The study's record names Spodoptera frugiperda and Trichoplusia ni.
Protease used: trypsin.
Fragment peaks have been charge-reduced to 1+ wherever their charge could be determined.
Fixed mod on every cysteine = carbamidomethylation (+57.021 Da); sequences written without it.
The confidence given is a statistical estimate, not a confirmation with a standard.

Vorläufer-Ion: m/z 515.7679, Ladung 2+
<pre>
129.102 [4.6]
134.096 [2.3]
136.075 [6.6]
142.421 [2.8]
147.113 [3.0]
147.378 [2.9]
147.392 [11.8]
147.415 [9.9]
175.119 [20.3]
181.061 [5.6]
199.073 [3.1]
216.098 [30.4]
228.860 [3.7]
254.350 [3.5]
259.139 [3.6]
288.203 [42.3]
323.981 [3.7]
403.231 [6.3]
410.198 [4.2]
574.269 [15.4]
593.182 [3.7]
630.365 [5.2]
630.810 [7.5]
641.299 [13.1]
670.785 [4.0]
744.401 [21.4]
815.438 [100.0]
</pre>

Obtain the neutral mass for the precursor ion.
From (m/z − 1.00728) × 2 we get 1029.521 Da.

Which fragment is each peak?
175.119 (y1), 199.073 (b2-NH3), 216.098 (b2), 259.139 (a3), 288.203 (y2), 403.231 (y3), 744.401 (y6), 815.438 (y7)

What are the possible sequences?
SQANNLDIR (prob. 0.99)